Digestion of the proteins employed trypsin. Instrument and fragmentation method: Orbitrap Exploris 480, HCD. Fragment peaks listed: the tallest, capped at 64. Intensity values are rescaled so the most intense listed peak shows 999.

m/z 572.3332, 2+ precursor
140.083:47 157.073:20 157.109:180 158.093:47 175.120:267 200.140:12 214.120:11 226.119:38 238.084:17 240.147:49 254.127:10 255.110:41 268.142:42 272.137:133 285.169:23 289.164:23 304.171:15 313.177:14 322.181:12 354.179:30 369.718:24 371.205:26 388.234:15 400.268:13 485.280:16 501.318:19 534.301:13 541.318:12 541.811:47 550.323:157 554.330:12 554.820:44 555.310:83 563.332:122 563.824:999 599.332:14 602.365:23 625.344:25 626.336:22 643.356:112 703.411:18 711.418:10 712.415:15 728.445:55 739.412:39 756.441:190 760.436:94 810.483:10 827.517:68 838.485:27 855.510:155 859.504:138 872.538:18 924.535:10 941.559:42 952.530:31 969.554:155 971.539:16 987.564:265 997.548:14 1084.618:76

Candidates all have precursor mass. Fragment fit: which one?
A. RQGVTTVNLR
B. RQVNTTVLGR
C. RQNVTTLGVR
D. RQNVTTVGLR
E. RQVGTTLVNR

Option: E; peptide: RQVGTTLVNR. A count of matched b and y ions gives 11 for A, 8 for B, 7 for C, 7 for D and 16 for E.

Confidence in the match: very strong, 99%
Assignments:
175.12 y1 +R
289.16 y2 +N
388.23 y3 +V
501.32 y4 +L
602.37 y5 +T
703.41 y6 +T
760.44 y7 +G
859.50 y8 +V
987.56 y9 +Q
285.17 b2 +RQ
643.36 b6
322.18 b6++
756.44 b7 +L
855.51 b8 +V
969.55 b9 +N
485.28 b9++
157.11 y1-H2O
158.09 y1-NH3
272.14 y2-NH3
371.21 y3-NH3
268.14 b2-NH3
625.34 b6-H2O
626.34 b6-NH3
313.18 b6-H2O++
739.41 b7-NH3
369.72 b7-H2O++
838.49 b8-NH3
952.53 b9-NH3
728.45 a7
827.52 a8
941.56 a9
563.33 p-H2O++
563.82 p-NH3++
214.12 int VN